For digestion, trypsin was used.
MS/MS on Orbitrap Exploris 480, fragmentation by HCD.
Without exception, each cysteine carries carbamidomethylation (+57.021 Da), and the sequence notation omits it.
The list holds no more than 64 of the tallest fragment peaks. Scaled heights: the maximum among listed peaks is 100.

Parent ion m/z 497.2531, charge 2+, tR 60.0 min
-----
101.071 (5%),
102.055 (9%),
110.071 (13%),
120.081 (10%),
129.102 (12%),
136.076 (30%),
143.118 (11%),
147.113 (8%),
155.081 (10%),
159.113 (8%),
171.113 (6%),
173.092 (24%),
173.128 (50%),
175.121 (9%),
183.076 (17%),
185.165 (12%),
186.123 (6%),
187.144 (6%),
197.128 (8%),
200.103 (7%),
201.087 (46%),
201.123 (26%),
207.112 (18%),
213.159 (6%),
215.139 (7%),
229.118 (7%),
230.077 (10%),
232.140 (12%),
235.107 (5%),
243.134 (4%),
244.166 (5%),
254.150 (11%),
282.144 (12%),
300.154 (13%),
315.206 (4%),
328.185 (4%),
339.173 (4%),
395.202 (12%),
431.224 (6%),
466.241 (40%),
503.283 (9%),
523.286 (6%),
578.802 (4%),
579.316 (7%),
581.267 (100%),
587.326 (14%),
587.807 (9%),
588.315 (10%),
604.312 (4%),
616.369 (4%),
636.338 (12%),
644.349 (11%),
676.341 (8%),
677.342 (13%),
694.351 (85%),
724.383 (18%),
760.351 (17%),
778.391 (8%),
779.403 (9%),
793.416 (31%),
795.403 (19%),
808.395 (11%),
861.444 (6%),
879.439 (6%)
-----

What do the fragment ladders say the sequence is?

With m/z 497.2531 and charge 2+, the precursor has a neutral mass of 992.492 Da.

Reading from the C-terminal end, the y series starts at water plus a proton (19.018):
y1 175.121: +156.103 = R
y2 232.140: +57.019 = G
y3 395.202: +163.062 = Y
y4 466.241: +71.039 = A
y5 581.267: +115.026 = D
y6 694.351: +113.084 = L/I
y7 793.416: +99.065 = V
MH+ exceeds the last y ion by 200.08, corresponding to maybe A + E; order not shown

b-ion series, N-terminus onward, starting at 1.007 (a proton):
b2 201.087: +200.080 = maybe A + E; order not shown
b3 300.154: +99.067 = V

Sequence with mass gaps: <200.080>VLDAYGR. Each L may be isoleucine.

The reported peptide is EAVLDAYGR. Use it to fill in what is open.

EA accounts for the 200.080 gap (calc. 200.080).
The peptide's calculated mass is 992.493 Da.

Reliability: very strong
Fragment ions:
y5	581.267
y6	694.351
b2	201.087
y4	466.241
y7	793.416
Imm-Y	136.076
internal LD-CO	201.123
a2	173.092
internal AY-CO	207.112
b2-H2O	183.076
b3	300.154
y2	232.140
internal VL-CO	185.165
y3	395.202
b3-H2O	282.144
internal AV-CO	143.118
y1	175.121
a1	102.055
y6-H2O	676.341
internal LD	229.118
internal VL	213.159
internal AV	171.113
internal AY	235.107
internal VLD	328.185